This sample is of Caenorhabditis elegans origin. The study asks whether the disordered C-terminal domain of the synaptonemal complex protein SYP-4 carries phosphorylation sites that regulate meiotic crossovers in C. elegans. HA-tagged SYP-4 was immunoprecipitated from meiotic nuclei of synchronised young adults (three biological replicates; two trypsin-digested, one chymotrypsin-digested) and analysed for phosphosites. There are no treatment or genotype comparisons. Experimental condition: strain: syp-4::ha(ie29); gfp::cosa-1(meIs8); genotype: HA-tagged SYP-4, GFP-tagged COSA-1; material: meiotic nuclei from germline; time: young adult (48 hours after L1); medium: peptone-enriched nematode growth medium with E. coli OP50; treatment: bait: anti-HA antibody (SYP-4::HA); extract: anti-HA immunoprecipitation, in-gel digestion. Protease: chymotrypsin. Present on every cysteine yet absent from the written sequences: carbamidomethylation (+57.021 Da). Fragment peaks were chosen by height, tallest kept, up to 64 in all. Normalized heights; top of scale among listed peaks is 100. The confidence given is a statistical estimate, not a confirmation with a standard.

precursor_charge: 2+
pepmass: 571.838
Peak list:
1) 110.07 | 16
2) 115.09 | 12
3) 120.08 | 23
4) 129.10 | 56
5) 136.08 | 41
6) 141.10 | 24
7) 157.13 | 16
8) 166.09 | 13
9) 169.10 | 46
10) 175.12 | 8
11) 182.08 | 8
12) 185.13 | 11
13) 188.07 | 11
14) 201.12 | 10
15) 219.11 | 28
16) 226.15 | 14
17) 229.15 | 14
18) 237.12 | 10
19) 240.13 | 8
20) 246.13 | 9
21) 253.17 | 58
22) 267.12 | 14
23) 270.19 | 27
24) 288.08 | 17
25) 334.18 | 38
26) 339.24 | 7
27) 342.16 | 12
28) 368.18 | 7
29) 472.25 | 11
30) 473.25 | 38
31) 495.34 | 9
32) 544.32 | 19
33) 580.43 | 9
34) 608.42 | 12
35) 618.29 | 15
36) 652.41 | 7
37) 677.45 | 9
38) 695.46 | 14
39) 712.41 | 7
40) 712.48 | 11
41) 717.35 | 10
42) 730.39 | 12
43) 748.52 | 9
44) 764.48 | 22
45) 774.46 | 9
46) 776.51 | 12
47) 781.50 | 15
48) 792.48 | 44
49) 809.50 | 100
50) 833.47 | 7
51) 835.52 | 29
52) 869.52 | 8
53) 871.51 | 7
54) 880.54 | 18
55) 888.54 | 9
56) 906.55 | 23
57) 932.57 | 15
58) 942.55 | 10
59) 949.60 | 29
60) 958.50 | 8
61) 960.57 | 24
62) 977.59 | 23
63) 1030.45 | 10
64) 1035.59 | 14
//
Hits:
#1 IRPKISNPAF (confidence 99%)
Modifications: none; Matched intensity: 44%; Bond coverage: 7 of 9; From protein: Calnexin (cnx-1, P34652); Residues: 376-385; Protein's organism: Caenorhabditis elegans; Observed mass: 1141.661 Da
Identified fragments:
y1 +F: 166.09
y2 +A: 237.12
y3 +P: 334.18
b2 +IR: 270.19
b4 +PK: 495.34
b5 +I: 608.42
b6 +S: 695.46
b7 +N: 809.50
b8 +P: 906.55
b9 +A: 977.59
y2-18: 219.11
b2-17: 253.17
b6-18: 677.45
b7-17: 792.48
b8-18: 888.54
b9-17: 960.57
a5: 580.43
a7: 781.50
a9: 949.60
immonium F: 120.08